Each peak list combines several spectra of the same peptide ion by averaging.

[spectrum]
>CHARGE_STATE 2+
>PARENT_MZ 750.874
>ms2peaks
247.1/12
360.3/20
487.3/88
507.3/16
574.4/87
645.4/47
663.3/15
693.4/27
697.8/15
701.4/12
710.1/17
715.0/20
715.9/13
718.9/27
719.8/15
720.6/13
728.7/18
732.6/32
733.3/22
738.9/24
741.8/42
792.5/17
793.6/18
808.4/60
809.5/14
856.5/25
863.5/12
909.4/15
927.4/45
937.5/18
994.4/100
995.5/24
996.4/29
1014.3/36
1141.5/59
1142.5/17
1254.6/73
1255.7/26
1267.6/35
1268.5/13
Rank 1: VM[+15.9949]LFGEYASPGVSK (confidence 0.99)
Chemical formula: C68H105N15O21S
Share of listed intensity explained: 74%
Source protein: Low molecular weight phosphotyrosine protein phosphatase (stp1, P41893)
Position in protein: 111-124
Residues the ladder does not order: P10-V12, S13-K14
Explained peaks:
mz,ion
487.3,y(5)
574.4,y(6)
645.4,y(7)
808.4,y(8)
937.5,y(9)
994.4,y(10)
1141.5,y(11)
1254.6,y(12)
701.4,y(13)++
247.1,b(2)
360.3,b(3)
507.3,b(4)
693.4,b(6)
856.5,b(7)
927.4,b(8)
1267.6,b(12)
909.4,b(8)-H2O
996.4,b(9)-H2O
741.8,precursor-H2O++
809.5,y(8) 13C
995.5,y(10) 13C
1142.5,y(11) 13C
1255.7,y(12) 13C
1268.5,b(12) 13C

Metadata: Sample species: Schizosaccharomyces pombe. Frag. method: CID. Fragment tolerance: 0.5 m/z.